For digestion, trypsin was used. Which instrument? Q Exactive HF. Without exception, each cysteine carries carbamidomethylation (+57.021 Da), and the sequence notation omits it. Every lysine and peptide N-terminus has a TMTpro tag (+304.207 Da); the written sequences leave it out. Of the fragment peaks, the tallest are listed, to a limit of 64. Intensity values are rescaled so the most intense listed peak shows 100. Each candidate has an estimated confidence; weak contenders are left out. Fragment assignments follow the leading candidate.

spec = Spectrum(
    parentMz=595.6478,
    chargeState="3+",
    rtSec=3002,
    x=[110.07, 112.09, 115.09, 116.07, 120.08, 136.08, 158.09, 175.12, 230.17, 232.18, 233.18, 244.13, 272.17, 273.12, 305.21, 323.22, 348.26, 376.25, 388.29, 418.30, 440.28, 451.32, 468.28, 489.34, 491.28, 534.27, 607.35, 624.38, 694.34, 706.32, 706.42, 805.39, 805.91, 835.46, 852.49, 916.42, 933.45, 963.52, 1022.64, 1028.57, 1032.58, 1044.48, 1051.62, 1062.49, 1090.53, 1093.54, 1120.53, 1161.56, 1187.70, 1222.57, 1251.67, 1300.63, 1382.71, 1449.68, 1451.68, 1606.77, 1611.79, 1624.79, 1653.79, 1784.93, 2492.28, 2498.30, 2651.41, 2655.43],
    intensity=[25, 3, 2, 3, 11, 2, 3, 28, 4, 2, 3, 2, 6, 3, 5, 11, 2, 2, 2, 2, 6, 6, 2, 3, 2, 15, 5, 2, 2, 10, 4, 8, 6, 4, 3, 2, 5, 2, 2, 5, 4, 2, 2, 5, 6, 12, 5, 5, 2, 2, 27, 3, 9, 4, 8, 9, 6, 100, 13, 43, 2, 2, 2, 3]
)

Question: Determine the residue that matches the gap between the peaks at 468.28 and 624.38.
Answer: The match is arginine (R): gap 156.10, residue mass 156.10.

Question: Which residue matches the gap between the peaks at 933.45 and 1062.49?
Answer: A difference of 129.04 is observed; it matches glutamate (E), residue mass 129.04.

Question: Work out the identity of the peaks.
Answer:
ion	m/z
p	1784.93
y1	175.12
b8	1251.67
y4	534.27
y6	706.32
b9	1382.71
y7	805.39
b11²⁺	805.91
a1	440.28
y10	1161.56
y8	933.45
y9	1062.49
b2-NH3	607.35
whole tag	305.21
b3-NH3	706.42
b4-NH3	835.46
y2-NH3	273.12
y1-NH3	158.09
imm R-NH3	112.09
b4	852.49
y11-NH3	1300.63
y8-NH3	916.42
imm Y	136.08
b2	624.38
y9-H2O	1044.48
b1	468.28
b5-NH3	963.52

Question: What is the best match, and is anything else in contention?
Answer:
  YRVEQVGDMIDR: confident

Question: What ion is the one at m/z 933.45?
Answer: The ion observed at m/z 933.45 is y8. It represents the last 8 residues (QVGDMIDR), charge 1+.

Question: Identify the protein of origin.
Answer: Exocyst complex component 7 (Exoc7, O54922), residues 636 to 647.

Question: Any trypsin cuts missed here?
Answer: 1: after R2.

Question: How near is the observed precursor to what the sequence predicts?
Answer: The calculated m/z is 595.6477, so the error is +0.2 ppm.